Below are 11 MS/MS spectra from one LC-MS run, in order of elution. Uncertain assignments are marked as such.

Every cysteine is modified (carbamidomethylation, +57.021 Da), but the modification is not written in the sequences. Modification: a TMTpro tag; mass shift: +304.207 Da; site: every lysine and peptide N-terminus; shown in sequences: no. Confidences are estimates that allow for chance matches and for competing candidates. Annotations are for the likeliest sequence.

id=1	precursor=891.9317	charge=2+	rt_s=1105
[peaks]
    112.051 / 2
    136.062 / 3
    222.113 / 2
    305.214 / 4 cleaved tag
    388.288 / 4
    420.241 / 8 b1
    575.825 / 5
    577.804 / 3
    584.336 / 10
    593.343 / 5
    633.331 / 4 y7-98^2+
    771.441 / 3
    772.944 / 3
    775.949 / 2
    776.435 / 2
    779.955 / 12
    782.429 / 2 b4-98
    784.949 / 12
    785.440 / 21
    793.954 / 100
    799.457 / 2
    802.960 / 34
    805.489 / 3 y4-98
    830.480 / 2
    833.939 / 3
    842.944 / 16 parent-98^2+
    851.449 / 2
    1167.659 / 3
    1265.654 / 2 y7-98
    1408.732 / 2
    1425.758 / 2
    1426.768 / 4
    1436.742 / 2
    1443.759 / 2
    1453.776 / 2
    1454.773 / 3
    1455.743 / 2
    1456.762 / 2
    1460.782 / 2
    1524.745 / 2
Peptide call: DHS[Phospho]RS[Phospho]REK
How sure: 90%
Next best: none
Share of listed intensity explained: 13%

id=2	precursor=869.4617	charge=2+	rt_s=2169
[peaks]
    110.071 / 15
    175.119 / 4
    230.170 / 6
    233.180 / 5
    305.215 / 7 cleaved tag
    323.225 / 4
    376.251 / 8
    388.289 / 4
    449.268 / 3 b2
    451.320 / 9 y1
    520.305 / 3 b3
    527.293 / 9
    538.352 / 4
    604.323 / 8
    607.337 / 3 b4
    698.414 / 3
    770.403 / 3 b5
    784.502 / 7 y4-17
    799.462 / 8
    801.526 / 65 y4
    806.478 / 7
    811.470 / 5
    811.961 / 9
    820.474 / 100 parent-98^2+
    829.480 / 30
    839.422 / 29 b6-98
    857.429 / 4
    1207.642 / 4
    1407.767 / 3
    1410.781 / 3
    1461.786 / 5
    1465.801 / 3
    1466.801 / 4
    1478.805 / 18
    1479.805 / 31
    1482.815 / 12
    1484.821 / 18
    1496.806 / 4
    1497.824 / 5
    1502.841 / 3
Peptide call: GSASYS[Phospho]PPRK
How sure: 99%
Next best: none
Share of listed intensity explained: 48%

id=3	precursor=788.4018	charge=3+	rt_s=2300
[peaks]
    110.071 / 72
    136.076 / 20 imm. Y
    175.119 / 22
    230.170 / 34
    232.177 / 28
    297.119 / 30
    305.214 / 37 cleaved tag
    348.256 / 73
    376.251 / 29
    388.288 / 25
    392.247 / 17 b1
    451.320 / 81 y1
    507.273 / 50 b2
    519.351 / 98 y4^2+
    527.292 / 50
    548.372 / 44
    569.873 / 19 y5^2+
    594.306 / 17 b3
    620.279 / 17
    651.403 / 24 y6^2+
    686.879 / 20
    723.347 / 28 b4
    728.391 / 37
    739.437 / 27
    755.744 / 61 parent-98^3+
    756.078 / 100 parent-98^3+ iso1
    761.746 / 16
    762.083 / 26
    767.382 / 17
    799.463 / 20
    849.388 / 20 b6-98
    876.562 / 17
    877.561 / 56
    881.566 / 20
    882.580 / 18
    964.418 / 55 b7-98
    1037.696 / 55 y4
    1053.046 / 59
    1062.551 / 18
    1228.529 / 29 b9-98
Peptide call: SDSEGS[Phospho]DYTPGKK
How sure: 98%
Next best: none
Share of listed intensity explained: 48%

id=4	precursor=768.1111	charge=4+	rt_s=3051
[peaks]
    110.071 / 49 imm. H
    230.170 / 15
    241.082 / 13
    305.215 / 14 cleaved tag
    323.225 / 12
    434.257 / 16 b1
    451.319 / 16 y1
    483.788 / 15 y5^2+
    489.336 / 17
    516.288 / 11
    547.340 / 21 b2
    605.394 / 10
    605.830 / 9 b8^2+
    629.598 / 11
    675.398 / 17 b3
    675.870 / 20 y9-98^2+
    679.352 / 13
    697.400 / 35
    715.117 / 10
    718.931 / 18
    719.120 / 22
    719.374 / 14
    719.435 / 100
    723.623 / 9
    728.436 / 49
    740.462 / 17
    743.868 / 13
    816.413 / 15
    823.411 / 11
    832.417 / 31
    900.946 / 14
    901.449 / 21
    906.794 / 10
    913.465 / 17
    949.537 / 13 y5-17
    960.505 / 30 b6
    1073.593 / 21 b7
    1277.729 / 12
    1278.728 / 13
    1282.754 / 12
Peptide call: EIQNGNLHES[Phospho]DS[Phospho]ESVPRDFK
How sure: 45%
Next best: EIQNGNLHES[Phospho]DSES[Phospho]VPRDFK, probability 40%

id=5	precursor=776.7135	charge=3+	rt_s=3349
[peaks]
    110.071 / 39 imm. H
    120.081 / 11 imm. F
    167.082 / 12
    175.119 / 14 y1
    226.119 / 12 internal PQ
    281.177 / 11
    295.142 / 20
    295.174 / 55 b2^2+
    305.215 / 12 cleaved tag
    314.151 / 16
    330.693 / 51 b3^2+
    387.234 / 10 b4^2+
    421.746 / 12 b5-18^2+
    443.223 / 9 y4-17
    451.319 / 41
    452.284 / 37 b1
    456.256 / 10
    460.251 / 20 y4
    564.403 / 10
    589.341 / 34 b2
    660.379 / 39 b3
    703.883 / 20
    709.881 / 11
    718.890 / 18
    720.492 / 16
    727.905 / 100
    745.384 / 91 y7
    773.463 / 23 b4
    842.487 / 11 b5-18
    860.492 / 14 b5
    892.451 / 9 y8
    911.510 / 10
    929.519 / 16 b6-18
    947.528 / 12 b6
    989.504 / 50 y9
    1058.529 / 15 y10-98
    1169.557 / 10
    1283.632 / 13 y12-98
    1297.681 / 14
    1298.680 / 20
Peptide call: FHALSSPQS[Phospho]PFPSTPTSR
How sure: 99%
Next best: none
Share of listed intensity explained: 64%

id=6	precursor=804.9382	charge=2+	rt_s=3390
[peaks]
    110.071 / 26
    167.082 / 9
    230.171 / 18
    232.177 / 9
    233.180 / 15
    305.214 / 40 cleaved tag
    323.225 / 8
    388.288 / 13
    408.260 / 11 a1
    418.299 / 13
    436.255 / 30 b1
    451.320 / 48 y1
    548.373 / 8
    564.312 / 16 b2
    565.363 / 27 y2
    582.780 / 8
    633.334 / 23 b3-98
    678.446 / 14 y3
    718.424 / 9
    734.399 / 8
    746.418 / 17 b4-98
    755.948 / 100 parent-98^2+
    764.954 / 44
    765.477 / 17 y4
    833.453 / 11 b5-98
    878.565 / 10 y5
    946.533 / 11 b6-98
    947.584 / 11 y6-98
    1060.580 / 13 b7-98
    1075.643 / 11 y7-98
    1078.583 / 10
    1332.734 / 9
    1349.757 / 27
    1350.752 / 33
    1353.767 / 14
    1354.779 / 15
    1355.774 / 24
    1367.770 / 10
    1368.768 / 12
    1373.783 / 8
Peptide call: MQS[Phospho]LSLNK
How sure: 99%
Next best: none
Share of listed intensity explained: 54%

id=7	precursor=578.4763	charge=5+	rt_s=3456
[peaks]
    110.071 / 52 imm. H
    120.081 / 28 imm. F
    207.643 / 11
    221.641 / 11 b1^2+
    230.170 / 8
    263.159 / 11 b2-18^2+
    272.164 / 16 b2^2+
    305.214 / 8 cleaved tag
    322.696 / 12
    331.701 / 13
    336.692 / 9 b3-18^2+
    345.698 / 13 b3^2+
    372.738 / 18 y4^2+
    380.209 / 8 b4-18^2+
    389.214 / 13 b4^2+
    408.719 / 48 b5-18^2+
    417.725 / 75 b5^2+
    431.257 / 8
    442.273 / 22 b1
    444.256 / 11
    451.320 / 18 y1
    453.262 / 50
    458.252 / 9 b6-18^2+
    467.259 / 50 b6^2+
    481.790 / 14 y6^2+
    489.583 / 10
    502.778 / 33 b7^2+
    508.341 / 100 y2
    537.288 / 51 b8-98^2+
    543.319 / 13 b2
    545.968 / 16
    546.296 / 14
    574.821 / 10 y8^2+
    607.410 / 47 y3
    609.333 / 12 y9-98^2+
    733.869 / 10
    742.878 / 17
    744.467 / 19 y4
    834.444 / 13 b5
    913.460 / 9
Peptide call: HTFSGVAS[Phospho]VESSS[Phospho]GEAFHVGK
How sure: 45%
Next best: HTFSGVASVESS[Phospho]S[Phospho]GEAFHVGK, probability 15%; HTFSGVASVES[Phospho]SS[Phospho]GEAFHVGK, probability 15%; HTFSGVAS[Phospho]VES[Phospho]SSGEAFHVGK, probability 10%

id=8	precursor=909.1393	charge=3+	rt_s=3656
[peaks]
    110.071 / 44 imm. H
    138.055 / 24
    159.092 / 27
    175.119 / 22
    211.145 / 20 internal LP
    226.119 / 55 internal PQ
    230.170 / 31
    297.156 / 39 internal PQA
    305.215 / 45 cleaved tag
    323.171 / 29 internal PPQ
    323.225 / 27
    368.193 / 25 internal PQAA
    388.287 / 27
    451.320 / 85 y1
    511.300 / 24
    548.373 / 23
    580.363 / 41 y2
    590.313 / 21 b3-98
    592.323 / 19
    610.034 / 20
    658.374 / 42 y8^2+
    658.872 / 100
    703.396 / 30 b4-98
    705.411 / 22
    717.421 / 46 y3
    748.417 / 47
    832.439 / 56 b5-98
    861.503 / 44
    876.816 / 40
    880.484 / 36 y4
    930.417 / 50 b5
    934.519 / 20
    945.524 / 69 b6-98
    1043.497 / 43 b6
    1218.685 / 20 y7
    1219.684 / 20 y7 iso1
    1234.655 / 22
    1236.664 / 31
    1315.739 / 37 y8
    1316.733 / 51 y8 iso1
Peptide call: SES[Phospho]LELPQAAPPQIYHEK
How sure: 75%
Next best: S[Phospho]ESLELPQAAPPQIYHEK, probability 20%

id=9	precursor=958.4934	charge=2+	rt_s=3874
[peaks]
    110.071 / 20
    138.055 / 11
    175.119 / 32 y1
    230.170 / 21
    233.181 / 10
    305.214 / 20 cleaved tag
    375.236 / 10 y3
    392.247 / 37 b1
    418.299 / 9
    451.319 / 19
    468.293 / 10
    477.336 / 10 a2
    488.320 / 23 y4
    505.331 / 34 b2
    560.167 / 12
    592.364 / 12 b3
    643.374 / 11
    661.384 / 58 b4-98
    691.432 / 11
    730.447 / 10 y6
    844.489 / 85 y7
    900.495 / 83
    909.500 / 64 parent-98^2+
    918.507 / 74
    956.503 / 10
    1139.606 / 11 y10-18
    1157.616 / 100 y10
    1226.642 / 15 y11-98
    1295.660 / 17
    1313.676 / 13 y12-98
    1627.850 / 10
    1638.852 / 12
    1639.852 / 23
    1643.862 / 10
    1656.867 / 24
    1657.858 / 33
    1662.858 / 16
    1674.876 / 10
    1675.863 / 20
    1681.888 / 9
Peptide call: SLSS[Phospho]PTDNLELSLR
How sure: 99%
Next best: none
Share of listed intensity explained: 53%

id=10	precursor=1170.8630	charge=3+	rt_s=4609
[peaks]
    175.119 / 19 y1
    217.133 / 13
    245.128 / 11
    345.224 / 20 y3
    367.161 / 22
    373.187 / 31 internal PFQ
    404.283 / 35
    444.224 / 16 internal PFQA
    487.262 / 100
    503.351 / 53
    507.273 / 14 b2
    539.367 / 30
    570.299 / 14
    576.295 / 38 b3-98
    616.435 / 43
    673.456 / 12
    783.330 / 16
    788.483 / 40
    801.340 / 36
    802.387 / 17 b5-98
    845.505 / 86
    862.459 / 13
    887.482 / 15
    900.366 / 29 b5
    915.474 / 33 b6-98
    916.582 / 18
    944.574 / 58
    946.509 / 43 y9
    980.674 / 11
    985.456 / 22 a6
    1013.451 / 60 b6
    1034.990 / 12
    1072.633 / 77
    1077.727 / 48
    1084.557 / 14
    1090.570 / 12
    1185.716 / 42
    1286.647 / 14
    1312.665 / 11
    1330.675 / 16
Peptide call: SDS[Phospho]PEIPFQAAAGPSDGLDASS[Phospho]PGNSFVGLR
How sure: 45%
Next best: SDS[Phospho]PEIPFQAAAGPSDGLDAS[Phospho]SPGNSFVGLR, probability 10%; SDS[Phospho]PEIPFQAAAGPS[Phospho]DGLDASSPGNSFVGLR, probability 5%

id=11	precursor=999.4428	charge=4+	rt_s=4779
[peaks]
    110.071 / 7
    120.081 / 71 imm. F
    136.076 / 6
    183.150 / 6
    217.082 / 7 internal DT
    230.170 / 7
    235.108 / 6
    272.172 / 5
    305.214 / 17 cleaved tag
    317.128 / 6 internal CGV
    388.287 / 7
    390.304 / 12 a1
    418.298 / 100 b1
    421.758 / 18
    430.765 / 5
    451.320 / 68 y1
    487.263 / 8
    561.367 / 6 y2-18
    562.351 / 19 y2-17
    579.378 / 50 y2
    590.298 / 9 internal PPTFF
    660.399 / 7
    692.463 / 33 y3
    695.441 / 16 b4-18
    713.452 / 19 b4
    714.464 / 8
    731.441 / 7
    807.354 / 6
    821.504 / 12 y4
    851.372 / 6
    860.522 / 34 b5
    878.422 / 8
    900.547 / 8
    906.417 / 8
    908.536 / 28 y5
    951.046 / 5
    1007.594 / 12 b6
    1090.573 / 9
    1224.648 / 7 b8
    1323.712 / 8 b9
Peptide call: LPPTFFCGVCS[Phospho]DTDEDNGNGEDFQSELQK
How sure: 60%
Next best: LPPTFFCGVCSDT[Phospho]DEDNGNGEDFQSELQK, probability 25%

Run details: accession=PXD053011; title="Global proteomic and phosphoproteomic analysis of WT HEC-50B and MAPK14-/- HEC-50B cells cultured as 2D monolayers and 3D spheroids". Origin (species): Homo sapiens. Experimental condition: strain: HEC-50B; material: cells; time: 12 days culture; extract: phosphopeptides (Fe-NTA enrichment); mixed conditions: wild type and MAPK14 knockout, 2D monolayer and 3D spheroid; fraction: 1. Protein cleavage by trypsin. The instrument in this experiment was Orbitrap Exploris 480; ions were fragmented by HCD.